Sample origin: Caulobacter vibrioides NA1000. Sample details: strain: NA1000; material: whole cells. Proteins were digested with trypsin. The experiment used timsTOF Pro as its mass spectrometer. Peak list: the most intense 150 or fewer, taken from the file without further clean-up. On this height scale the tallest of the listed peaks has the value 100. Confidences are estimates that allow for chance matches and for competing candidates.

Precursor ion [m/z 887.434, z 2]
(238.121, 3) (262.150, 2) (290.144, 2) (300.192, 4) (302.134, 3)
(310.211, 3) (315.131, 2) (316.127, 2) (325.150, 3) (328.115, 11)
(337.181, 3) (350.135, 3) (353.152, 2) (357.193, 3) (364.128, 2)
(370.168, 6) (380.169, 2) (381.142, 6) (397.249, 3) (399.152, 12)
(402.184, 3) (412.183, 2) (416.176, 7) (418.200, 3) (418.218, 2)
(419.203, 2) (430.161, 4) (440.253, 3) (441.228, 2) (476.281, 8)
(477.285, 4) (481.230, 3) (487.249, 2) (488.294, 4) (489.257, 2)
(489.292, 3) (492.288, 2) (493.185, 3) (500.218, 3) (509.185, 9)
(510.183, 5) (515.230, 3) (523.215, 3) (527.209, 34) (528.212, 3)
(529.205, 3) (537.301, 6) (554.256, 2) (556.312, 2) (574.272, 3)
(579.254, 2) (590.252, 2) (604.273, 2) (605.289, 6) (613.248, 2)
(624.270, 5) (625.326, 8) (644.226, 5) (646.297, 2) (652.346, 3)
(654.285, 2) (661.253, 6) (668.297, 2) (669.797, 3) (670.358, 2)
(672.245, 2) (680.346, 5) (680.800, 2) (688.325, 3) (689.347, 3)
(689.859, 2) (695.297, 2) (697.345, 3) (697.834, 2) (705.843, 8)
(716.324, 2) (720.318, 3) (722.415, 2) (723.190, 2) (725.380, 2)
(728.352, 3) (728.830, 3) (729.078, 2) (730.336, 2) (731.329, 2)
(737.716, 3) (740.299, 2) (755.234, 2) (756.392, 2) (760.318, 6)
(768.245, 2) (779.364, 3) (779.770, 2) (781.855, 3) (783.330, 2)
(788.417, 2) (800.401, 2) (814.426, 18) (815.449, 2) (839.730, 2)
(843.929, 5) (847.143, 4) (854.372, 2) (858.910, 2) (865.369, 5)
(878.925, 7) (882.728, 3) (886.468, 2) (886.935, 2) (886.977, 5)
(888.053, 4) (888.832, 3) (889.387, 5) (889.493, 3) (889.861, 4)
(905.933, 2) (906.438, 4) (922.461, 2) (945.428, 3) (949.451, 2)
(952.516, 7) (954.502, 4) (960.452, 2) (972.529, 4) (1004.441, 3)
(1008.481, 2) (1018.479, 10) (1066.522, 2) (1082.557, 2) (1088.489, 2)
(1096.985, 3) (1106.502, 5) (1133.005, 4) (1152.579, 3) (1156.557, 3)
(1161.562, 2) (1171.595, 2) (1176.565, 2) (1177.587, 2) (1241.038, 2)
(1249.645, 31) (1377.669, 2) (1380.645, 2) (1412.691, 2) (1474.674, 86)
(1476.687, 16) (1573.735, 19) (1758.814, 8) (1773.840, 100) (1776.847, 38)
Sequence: SIVPSANSGM[Oxidation]PLWQDR (0.99)
Formula: C76H120N22O25S; Explained intensity: 23%; Cleavages seen: 9 of 15; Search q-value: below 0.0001; Protein match: Probable potassium transport system protein Kup (kup, B8GXM1); Residues: 618-633; Taxon: Caulobacter vibrioides; Measured neutral mass: 1772.853 Da
Explained peaks: 290.144 y2; 300.192 b3; 310.211 int. IVP; 397.249 b4; 418.200 y3; 537.301 b6-H2O; 604.273 y4; 680.800 y12-NH3²⁺; 728.830 y13-H2O²⁺; 756.392 b8; 814.426 y6; 843.929 y15²⁺; 878.925 precursor-NH3²⁺; 960.452 b10; 1018.479 y8; 1088.489 y9-NH3; 1152.579 b12-H2O; 1474.674 y13; 1573.735 y14
Probably mixed in: DPDAQPAETEFVTISR [z=2] - 262.150 y2; 328.115 b3; 399.152 b4; 476.281 y4; 527.209 b5; 695.297 b7; 952.516 y8; 1249.645 y11